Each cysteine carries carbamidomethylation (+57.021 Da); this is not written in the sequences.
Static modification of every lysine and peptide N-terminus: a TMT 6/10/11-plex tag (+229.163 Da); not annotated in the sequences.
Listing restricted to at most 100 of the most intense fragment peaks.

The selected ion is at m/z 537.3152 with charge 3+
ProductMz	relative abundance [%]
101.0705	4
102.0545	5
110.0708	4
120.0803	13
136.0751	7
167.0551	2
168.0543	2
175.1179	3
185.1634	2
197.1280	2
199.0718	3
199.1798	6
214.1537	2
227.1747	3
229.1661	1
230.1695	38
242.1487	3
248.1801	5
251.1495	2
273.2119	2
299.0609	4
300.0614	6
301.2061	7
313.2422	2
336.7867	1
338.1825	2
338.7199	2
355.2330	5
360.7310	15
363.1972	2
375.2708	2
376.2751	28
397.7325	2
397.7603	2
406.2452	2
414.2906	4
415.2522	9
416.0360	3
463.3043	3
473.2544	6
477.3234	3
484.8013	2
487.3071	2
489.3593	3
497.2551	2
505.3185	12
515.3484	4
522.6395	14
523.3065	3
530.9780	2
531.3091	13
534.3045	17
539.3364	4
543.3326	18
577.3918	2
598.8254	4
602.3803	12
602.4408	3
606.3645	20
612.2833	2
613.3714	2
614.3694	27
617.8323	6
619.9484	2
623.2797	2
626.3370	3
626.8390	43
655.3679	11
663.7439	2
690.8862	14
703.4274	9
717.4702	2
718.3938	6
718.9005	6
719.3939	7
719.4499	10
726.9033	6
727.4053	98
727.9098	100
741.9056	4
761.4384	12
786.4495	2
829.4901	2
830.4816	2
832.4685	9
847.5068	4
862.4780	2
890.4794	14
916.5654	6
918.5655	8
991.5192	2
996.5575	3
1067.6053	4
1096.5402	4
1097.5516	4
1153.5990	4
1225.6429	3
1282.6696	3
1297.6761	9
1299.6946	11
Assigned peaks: {"y1 +K": 376.2751, "y4^2 +TSR": 360.7310, "y6 +FE": 996.5575, "y7 +A": 1067.6053, "y7^2": 534.3045, "y8^2 +E": 598.8254, "y9^2 +L": 655.3679, "b1 +A": 301.2061, "b2 +L": 414.2906, "b3 +E": 543.3326, "b4 +A": 614.3694, "b5 +F": 761.4384, "b6 +E": 890.4794, "b7 +T": 991.5192, "b9^2 +SR": 617.8323, "y3-NH3": 602.3803, "y4-NH3": 703.4274, "y5-NH3": 832.4685, "a1": 273.2119, "prec-H2O^3": 531.3091, "imm E": 102.0545, "imm F": 120.0803, "cleaved tag": 230.1695}
Top candidate: ALEAFETSRK
Confidence in the match: secure
Molecular formula: C66[13C]8H122N16[15N]2O21; Precursor error: -0.2 ppm; Intensity explained: 33%; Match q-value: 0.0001; Organism: Felis catus; Precursor neutral mass: 1608.924 Da; Order not fixed by the main ion series: S8-R9

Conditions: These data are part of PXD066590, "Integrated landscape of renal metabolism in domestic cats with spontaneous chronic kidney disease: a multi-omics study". The sample was sourced from Felis catus. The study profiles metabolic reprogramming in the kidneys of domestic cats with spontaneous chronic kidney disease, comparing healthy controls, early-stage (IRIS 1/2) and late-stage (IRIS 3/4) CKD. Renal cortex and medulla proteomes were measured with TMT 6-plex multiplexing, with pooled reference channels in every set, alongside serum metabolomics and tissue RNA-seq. Sample details: material: kidney cortex. The peptides result from digestion with trypsin. For these measurements the instrument was Orbitrap Fusion Lumos.